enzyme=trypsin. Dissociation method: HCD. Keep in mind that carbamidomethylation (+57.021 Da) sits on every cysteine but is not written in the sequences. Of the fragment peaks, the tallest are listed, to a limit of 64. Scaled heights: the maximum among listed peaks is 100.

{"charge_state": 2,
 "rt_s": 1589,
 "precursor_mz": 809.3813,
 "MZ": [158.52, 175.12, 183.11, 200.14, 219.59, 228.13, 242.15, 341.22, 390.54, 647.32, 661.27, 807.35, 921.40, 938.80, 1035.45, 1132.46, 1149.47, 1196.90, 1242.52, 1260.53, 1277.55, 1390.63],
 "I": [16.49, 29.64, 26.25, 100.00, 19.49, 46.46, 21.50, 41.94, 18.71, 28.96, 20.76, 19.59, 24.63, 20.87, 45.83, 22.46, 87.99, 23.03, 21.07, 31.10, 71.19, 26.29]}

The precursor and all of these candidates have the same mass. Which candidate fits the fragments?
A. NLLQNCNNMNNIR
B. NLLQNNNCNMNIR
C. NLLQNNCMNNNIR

B
Matching b and y ions: 8 for A, 10 for B and 8 for C.

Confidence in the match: secure
Identified fragments:
* 175.12 = y1
* 200.14 = a2
* 228.13 = b2
* 242.15 = internal-LQ
* 341.22 = b3
* 647.32 = y5
* 807.35 = y6
* 921.40 = y7
* 1035.45 = y8
* 1132.46 = y9-NH3
* 1149.47 = y9
* 1260.53 = y10-NH3
* 1277.55 = y10
* 1390.63 = y11